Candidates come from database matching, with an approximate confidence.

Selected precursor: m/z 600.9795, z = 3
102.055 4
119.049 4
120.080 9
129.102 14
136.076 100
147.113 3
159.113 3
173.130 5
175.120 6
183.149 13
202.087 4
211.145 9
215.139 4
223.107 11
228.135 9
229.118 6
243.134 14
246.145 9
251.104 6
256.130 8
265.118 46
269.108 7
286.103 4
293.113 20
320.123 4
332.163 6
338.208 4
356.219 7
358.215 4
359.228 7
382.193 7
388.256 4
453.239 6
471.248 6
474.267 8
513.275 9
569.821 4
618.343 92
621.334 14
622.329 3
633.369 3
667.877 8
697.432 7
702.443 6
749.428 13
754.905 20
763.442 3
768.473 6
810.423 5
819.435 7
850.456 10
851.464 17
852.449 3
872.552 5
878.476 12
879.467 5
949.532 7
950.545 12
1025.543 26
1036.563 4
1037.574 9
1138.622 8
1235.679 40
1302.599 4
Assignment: YESSVPIFEKFGIER
Estimated confidence: secure
Precursor error: +4.0 ppm
Matched intensity: 67%
Cleavages seen: 11 of 14
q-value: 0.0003
Protein match: Ribonuclease, Rne/Rng family (Celly_1029, F0RE96)
Location: 279-293
Taxon: Cellulophaga lytica
Neutral mass: 1799.917 Da
Residues the ladder does not order: G12-E14
Peak annotations: imm E 102.055 | imm F 120.080 | imm Y 136.076 | y1 175.120 | int. PI-CO 183.149 | int. PI 211.145 | int. IE-CO 215.139 | int. IE 243.134 | a2 265.118 | b2 293.113 | int. PIF 358.215 | y4 474.267 | y8 2+ 513.275 | y9 2+ 569.821 | y10 2+ 618.343 | y5 621.334 | y11 2+ 667.877 | y6 749.428 | y13 2+ 754.905 | y14-H2O 2+ 810.423 | y14 2+ 819.435 | y7 878.476 | y8 1025.543 | y9 1138.622 | y10 1235.679

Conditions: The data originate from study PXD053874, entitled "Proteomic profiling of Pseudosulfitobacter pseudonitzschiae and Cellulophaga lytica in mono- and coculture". Organisms in this study: Cellulophaga lytica and Pseudosulfitobacter pseudonitzschiae. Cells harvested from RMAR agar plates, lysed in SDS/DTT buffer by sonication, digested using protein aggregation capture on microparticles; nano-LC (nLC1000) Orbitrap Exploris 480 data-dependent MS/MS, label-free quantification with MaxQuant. Proteolytic enzyme: trypsin. Instrument = Orbitrap Exploris 480; fragmentation = HCD.